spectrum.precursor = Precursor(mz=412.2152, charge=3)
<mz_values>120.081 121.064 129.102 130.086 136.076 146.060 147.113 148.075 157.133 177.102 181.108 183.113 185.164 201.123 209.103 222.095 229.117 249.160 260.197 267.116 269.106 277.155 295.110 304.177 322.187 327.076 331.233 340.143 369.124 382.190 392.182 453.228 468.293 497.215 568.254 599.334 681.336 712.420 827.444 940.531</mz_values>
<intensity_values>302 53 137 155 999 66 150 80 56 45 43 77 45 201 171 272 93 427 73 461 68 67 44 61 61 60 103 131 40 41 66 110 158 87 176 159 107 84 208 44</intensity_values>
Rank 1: MYLDIMHALK
Assignment confidence: 99%
Modified residues: none; Formula: C56H91N13O14S2; Error: -1.0 ppm; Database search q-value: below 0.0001; Protein: Enoyl-CoA delta isomerase 3, peroxisomal (Eci3, Q78JN3); Species: Mus musculus; Order taken from the database: M1-Y2
Annotation: 147.11: y1, 260.20: y2, 331.23: y3, 468.29: y4, 599.33: y5, 712.42: y6, 827.44: y7, 940.53: y8, 295.11: b2, 129.10: y1-H2O, 130.09: y1-NH3, 267.12: a2, 181.11: internal HA-CO, 201.12: internal LD-CO, 209.10: internal HA, 229.12: internal LD, 249.16: internal YL-CO, 269.11: internal MH, 277.16: internal YL, 322.19: internal HAL, 340.14: internal MHA, 382.19: internal IMH, 392.18: internal YLD, 453.23: internal IMHA, 497.22: internal DIMH, 136.08: imm. Y

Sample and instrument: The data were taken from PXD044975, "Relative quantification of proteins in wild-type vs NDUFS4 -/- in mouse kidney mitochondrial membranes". The sample under study is from Mus musculus. The sample: material: kidney mitochondrial membranes; genotype: wild type; health: healthy; time: age 4-5 weeks. Digestion enzyme: trypsin. Tandem mass spectra were obtained on Q Exactive HF by means of HCD fragmentation.